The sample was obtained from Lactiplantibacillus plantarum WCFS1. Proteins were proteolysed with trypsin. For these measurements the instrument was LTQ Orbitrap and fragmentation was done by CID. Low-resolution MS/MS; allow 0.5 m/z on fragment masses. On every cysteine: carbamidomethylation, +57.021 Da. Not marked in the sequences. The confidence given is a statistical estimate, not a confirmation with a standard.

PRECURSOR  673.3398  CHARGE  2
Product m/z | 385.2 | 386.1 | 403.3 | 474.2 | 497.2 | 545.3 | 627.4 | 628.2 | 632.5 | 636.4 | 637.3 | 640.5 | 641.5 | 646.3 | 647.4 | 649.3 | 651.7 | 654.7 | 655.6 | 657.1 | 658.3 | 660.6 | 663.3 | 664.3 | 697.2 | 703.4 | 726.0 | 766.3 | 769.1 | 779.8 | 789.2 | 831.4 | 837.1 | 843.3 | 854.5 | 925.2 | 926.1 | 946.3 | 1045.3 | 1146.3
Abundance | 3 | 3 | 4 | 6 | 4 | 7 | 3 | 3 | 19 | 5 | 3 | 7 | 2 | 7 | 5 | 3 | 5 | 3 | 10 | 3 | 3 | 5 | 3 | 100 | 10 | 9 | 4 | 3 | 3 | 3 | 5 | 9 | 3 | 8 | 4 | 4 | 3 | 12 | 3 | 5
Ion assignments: y(3) at 403.3, y(4) at 474.2, y(5) at 545.3, y(6) at 632.5, y(7) at 703.4, y(8) at 831.4, y(9) at 946.3, y(3)-18 at 385.2, b(5)-18 at 497.2, b(7)-17 at 697.2, b(9)-18 at 854.5, parent-18^2+ at 664.3
Match: QATVDQASAAQQK, 99%
Modified residues: none
Formula: C54H92N18O22
Calculated mass: 1344.6634 Da
Mass error: +1.3 ppm
Backbone bonds with an ion: 7 of 12
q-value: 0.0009
Protein: Cell surface protein, LPXTG-motif cell wall anchor (lp_0923, F9UMC2)
Taxon: Lactiplantibacillus plantarum
Precursor neutral mass: 1344.665 Da
Stretches of unproven order: Q1-V4, Q11-K13